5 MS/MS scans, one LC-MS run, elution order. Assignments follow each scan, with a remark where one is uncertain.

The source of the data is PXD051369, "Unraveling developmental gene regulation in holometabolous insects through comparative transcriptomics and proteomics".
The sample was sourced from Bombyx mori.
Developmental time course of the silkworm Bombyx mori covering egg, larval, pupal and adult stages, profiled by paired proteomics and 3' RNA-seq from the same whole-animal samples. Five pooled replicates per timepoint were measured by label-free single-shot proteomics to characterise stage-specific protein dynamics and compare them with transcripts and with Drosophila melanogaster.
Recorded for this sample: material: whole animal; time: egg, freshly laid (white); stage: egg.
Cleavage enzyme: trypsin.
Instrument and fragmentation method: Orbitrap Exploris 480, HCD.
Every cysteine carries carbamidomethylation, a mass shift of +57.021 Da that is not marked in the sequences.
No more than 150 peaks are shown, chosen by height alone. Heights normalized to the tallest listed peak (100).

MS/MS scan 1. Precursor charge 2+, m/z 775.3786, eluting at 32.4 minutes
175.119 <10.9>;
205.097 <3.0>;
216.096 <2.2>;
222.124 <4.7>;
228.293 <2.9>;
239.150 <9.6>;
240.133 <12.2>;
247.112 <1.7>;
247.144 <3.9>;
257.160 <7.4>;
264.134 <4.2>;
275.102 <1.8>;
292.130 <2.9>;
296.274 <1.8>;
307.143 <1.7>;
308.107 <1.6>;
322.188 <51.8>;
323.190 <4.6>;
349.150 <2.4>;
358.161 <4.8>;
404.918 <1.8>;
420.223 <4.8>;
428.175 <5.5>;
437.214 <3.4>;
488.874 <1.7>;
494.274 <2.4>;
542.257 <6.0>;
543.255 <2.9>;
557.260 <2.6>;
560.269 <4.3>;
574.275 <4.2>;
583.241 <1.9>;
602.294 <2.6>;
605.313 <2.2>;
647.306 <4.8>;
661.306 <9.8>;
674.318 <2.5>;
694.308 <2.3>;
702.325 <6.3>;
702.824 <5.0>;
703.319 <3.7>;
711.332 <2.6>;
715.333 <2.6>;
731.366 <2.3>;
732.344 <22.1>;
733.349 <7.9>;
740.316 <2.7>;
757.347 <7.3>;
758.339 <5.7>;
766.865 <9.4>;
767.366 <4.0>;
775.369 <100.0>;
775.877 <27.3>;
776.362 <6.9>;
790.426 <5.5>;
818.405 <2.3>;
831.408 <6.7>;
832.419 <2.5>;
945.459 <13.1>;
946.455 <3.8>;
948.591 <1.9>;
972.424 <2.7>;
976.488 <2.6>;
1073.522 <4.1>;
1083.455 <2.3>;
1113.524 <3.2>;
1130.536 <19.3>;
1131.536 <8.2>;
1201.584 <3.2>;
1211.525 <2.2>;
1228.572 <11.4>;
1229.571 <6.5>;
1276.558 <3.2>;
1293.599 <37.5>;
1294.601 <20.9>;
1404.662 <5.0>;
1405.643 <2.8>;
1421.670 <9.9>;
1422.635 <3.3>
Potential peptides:
#1 KQYGQNVASHDFR	0.99
Mods: none; Formula: C67H100N22O21; Matched intensity: 59%; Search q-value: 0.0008; Species: Bombyx mori; Stretches of unproven order: none
Assignments: y1+ (175.119), y2+ (322.188), y3+ (437.214), y4+ (574.275), y5+ (661.306), y6+ (732.344), y7+ (831.408), y8+ (945.459), y9+ (1073.522), y10+ (1130.536), y11+ (1293.599), y11++ (647.306), y12+ (1421.670), y12++ (711.332), b2+ (257.160), b3+ (420.223), b5+ (605.313), b7+ (818.405), b9+ (976.488), b11+ (1228.572), y6-NH3++ (358.161), y10-NH3++ (557.260), y11-NH3+ (1276.558), b2-H2O+ (239.150), b2-NH3+ (240.133), b6-NH3+ (702.325), a7+ (790.426), p-NH3++ (766.865), int QY-CO (264.134), int QY (292.130), int QYG (349.150), y2+ 13C (323.190), y6+ 13C (733.349), p-NH3++ 13C (767.366), y7+ 13C (832.419), y8+ 13C (946.455), y10+ 13C (1131.536), b11+ 13C (1229.571), y11+ 13C (1294.601)

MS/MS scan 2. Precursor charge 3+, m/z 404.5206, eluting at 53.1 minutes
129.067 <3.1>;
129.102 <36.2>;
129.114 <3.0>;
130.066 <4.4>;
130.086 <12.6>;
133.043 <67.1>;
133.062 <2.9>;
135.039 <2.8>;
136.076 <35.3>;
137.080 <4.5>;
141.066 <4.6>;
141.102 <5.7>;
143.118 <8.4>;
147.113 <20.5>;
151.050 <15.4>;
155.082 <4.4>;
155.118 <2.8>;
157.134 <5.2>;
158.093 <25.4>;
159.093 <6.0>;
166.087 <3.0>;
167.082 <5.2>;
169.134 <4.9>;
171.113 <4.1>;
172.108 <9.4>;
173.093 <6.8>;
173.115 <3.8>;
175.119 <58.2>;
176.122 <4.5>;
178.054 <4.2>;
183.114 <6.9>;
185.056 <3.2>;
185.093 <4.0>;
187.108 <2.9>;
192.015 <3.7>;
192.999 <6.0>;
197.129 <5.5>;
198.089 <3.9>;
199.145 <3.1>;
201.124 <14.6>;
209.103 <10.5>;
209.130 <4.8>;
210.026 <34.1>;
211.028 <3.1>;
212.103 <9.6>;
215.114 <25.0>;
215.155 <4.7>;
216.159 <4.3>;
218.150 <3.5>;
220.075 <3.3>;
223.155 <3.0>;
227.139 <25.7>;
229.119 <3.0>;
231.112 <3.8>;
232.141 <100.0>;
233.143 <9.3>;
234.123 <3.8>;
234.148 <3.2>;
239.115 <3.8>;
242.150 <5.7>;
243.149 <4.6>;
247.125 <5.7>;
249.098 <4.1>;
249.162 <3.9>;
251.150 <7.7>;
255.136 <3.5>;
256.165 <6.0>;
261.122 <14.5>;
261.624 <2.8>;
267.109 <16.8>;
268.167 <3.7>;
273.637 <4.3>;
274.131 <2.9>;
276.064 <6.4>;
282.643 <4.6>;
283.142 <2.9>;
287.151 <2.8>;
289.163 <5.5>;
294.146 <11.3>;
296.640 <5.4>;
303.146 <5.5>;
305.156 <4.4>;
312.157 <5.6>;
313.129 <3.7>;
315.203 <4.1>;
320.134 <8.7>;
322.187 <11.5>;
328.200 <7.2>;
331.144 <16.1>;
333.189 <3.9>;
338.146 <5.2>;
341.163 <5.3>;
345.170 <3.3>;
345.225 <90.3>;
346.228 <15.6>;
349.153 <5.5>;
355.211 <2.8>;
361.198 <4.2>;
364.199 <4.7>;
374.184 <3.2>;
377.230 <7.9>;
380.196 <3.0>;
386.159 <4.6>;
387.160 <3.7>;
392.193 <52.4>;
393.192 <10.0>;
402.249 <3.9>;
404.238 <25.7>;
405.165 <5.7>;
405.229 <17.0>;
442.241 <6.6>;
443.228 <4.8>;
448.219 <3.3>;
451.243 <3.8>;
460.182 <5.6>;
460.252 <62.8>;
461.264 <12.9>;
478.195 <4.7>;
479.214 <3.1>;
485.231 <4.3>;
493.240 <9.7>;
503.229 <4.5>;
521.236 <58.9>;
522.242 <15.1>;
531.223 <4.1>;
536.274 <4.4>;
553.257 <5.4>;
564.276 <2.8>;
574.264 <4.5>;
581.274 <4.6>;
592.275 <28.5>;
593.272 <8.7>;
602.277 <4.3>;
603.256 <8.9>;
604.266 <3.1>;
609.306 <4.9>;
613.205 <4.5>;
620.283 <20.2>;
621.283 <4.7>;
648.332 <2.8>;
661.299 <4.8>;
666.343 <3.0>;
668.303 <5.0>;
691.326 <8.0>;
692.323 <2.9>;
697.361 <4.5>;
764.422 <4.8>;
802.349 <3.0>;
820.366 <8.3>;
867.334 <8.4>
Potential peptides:
#1 (+26)-DLHEACDLGR	0.85
#2 something unlisted	0.15
Mods: an acetaldehyde adduct on the N-terminus; Matched intensity: 58%; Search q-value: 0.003; Stretches of unproven order: D1-L2
Assignments: y1+ (175.119), y2+ (232.141), y3+ (345.225), y3++ (173.115), y4+ (460.252), y5+ (620.283), y6+ (691.326), y7+ (820.366), y8++ (479.214), b2+ (255.136), b3+ (392.193), b4+ (521.236), b4++ (261.122), b5+ (592.275), b5++ (296.640), b7+ (867.334), y1-NH3+ (158.093), y2-NH3+ (215.114), y3-NH3+ (328.200), y4-H2O+ (442.241), y4-NH3+ (443.228), y5-H2O+ (602.277), y5-NH3+ (603.256), y7-H2O+ (802.349), b3-H2O+ (374.184), b4-H2O+ (503.229), b5-H2O+ (574.264), a2+ (227.139), a3+ (364.199), a4+ (493.240), a5+ (564.276), int LG-CO (143.118), int LG (171.113), int DL-CO (201.124), int LH-CO (223.155), int DL (229.119), int HE-CO (239.115), int HE-H2O (249.098), int LH (251.150), int HE (267.109), int CD (276.064), int HEA-H2O (320.134), int HEA (338.146), int LHE (380.196), imm R (129.114), imm C(cam) (133.043), y1+ 13C (176.122), y2+ 13C (233.143), y2+ 13C2 (234.148), b4++ 13C (261.624), y3+ 13C (346.228), b4+ 13C (522.242), y5+ 13C (621.283), y6+ 13C (692.323)

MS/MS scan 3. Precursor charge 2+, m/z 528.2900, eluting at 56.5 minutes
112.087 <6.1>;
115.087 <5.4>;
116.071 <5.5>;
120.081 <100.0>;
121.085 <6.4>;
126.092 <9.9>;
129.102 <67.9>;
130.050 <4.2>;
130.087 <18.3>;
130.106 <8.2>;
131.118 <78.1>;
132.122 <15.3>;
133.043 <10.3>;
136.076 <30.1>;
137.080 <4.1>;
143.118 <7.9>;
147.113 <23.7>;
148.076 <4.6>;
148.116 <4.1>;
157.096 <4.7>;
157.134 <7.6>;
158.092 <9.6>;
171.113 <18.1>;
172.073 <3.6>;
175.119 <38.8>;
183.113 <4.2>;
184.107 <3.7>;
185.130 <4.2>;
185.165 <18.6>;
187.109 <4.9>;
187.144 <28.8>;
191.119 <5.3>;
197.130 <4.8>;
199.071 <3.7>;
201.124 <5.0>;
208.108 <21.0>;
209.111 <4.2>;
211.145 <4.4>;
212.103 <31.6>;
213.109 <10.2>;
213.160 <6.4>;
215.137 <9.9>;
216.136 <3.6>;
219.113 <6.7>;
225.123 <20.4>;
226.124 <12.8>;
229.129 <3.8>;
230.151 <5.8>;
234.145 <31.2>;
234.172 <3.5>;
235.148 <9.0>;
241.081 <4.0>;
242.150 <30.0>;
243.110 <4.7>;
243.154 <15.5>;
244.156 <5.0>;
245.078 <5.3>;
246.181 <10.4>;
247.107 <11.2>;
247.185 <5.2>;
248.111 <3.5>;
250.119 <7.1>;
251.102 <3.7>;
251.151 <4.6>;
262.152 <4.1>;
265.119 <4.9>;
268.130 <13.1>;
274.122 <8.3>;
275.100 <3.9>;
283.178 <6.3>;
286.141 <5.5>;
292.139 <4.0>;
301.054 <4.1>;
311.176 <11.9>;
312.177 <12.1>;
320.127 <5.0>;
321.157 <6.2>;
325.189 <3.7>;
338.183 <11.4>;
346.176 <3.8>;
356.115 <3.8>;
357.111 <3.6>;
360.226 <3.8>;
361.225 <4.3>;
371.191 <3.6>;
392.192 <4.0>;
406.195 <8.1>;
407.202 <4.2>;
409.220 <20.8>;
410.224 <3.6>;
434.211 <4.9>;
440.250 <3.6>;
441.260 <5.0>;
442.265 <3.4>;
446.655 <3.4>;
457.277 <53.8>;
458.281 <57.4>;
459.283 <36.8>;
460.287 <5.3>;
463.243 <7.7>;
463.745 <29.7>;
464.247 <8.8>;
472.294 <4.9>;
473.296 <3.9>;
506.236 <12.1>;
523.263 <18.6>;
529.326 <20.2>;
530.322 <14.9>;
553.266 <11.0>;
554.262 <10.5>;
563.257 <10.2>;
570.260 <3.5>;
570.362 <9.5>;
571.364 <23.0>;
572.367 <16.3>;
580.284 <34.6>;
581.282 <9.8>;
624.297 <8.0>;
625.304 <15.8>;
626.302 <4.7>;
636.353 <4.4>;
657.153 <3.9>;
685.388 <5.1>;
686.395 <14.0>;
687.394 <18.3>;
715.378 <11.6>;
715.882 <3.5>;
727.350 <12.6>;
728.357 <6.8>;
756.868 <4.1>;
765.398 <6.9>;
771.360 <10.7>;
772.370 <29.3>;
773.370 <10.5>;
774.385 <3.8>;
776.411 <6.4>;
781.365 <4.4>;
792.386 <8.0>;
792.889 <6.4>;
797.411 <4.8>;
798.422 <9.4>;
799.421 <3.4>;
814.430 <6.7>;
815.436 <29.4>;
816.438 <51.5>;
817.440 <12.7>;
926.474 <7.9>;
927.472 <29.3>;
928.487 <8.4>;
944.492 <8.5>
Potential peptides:
#1 LQEN(deam)LPNVK	0.90
Mods: deamidation on N4; Formula: C46H78N12O16; Matched intensity: 15%; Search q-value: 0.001; Species: Bombyx mori; Stretches of unproven order: L1-Q2
Assignments: y1+ (147.113), y2+ (246.181), y3+ (360.226), y4+ (457.277), y5+ (570.362), y6+ (685.388), y7+ (814.430), b2+ (242.150), b3+ (371.191), y1-H2O+ (129.102), y1-NH3+ (130.087), y4-NH3+ (440.250), y7-NH3+ (797.411), b2-NH3+ (225.123), b7-H2O+ (792.386), y1-H2O+ 13C (130.106), y1+ 13C (148.116)

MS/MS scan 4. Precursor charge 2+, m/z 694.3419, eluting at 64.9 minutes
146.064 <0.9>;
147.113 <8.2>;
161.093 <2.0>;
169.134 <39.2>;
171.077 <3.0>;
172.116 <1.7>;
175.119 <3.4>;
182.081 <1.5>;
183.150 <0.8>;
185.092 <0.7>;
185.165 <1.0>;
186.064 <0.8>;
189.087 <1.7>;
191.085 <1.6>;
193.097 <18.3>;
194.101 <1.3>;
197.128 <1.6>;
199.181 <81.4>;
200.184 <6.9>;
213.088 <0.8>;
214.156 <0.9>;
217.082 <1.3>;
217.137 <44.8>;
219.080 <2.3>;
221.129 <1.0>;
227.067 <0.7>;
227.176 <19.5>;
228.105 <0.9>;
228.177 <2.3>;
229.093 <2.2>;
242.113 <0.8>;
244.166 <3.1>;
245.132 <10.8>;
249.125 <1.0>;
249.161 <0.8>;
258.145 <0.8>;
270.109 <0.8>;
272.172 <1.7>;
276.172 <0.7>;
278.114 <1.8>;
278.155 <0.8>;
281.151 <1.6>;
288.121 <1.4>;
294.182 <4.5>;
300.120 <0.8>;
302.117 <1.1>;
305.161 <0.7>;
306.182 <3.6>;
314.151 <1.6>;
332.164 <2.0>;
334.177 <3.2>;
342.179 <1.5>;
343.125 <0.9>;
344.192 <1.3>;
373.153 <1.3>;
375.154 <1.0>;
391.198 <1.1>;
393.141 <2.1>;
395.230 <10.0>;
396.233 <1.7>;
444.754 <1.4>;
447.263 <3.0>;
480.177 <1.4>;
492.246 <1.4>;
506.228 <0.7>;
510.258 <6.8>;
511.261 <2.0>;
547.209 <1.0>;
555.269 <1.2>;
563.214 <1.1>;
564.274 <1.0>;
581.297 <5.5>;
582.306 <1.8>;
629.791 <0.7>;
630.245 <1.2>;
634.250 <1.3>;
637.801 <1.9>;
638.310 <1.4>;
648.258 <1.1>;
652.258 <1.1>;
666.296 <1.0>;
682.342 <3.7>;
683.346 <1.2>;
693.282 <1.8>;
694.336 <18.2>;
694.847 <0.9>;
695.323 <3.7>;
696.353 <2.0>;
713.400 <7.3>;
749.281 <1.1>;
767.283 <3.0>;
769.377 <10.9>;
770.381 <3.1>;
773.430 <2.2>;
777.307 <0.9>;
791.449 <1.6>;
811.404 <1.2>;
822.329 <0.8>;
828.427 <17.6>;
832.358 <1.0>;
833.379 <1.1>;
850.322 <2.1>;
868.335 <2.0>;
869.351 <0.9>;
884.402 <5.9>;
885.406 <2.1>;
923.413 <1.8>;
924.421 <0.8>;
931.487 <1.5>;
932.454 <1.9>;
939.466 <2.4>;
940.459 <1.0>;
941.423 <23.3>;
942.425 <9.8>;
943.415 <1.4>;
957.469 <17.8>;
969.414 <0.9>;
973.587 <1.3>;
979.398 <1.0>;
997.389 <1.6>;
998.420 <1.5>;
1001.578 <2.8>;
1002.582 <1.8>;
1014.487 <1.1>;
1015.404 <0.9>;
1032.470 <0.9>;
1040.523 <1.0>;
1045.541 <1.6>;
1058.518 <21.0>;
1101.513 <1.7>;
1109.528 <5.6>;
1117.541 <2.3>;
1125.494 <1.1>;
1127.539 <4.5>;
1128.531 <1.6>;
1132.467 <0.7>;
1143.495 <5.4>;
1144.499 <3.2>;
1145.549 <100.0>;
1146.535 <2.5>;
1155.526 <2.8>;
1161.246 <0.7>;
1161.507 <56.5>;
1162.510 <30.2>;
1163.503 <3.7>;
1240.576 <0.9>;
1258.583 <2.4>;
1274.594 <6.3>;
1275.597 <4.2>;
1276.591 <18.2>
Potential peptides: unassigned

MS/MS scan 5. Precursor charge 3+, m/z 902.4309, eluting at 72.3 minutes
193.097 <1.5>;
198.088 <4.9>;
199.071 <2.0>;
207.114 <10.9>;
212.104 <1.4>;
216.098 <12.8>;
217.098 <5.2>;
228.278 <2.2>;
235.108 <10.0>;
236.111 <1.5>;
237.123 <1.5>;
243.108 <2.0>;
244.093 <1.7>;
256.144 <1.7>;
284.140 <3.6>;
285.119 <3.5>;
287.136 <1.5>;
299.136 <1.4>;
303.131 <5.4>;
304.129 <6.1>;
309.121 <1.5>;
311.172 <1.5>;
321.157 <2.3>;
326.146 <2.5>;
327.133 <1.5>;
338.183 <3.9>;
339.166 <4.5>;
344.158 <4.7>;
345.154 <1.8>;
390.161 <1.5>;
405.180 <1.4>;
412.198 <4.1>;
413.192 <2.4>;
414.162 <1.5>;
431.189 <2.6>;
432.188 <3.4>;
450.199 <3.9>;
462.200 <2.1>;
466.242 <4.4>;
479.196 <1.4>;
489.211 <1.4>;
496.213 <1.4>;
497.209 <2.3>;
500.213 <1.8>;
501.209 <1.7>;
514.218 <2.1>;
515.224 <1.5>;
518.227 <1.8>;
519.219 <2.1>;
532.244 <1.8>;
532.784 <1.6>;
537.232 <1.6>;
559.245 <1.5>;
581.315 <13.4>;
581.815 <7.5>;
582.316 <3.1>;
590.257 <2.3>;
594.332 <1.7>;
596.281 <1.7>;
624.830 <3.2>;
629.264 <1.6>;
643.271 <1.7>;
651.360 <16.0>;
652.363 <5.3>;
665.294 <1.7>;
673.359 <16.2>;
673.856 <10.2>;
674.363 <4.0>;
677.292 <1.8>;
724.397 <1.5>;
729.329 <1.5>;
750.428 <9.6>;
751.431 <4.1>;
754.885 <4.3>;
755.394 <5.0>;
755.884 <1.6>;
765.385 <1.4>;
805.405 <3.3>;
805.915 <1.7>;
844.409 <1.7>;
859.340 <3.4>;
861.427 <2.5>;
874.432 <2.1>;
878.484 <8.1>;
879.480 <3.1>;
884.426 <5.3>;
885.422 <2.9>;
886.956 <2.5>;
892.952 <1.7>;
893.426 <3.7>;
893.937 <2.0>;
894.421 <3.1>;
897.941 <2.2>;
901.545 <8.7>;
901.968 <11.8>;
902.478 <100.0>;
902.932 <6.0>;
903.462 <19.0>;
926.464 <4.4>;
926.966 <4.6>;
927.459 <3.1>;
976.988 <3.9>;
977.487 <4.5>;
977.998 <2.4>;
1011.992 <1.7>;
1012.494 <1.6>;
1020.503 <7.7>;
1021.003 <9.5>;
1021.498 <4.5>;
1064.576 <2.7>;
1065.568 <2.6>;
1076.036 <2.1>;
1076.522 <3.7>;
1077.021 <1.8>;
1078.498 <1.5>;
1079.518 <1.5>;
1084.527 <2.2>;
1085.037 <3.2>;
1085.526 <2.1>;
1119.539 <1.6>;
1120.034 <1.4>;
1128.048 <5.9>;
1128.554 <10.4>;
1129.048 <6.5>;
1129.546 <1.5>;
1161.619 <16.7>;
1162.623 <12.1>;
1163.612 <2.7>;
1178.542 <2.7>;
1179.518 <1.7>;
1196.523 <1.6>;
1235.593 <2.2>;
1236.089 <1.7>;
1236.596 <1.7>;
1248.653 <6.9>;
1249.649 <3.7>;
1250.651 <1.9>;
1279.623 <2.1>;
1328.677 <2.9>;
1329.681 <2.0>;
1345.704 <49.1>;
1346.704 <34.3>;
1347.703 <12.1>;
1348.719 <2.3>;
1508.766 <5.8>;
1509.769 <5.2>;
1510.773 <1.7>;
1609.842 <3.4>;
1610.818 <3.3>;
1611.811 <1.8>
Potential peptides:
#1 FSSQSQSTGGQTYPSPWQVGKQYR with an M+1 precursor	0.99
Mods: none; Formula: C119H174N34O39; Matched intensity: 62%; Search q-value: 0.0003; Stretches of unproven order: F1-S2, S3-Q4, G10-Q11, Y23-R24
Assignments: y2+ (338.183), y3+ (466.242), y4+ (594.332), y5+ (651.360), y6+ (750.428), y7+ (878.484), y8+ (1064.576), y8++ (532.784), y9+ (1161.619), y9++ (581.315), y10+ (1248.653), y10++ (624.830), y11+ (1345.704), y11++ (673.359), y12+ (1508.766), y12++ (754.885), y13++ (805.405), y15++ (897.941), y16++ (926.464), y17++ (976.988), y18++ (1020.503), y19++ (1084.527), y20++ (1128.048), y22++ (1235.593), b2+ (235.108), b4+ (450.199), b5+ (537.232), b6+ (665.294), b12+ (1196.523), y2-NH3+ (321.157), y11-NH3+ (1328.677), y18-NH3++ (1011.992), y20-NH3++ (1119.539), b2-H2O+ (217.098), b3-H2O+ (304.129), b4-H2O+ (432.188), b5-H2O+ (519.219), a2+ (207.114), int SQ-H2O (198.088), int SQ (216.098), int GGQ (243.108), int PW-CO (256.144), int PW (284.140), int SSQ-H2O (285.119), int GQT (287.136), int SSQ (303.131), int QSQ-H2O (326.146), int QSQ (344.158), int SSQS (390.161), int PWQ (412.198), int SQSQ (431.189), int PSPWQ (596.281), b2+ 13C (236.111), y9++ 13C (581.815), y9++ 13C2 (582.316), y5+ 13C (652.363), y11++ 13C (673.856), y11++ 13C2 (674.363), y6+ 13C (751.431), y7+ 13C (879.480), y16++ 13C (926.966), y17++ 13C (977.487), y18-NH3++ 13C (1012.494), y18++ 13C (1021.003), y18++ 13C2 (1021.498), y19++ 13C (1085.037), y20-NH3++ 13C (1120.034), y20++ 13C (1128.554), y20++ 13C2 (1129.048), y20++ 13C3 (1129.546), y9+ 13C (1162.623), y22++ 13C (1236.089), y22++ 13C2 (1236.596), y10+ 13C (1249.649), y10+ 13C2 (1250.651), y11-NH3+ 13C (1329.681), y11+ 13C (1346.704), y11+ 13C2 (1347.703), y12+ 13C (1509.769), y12+ 13C2 (1510.773)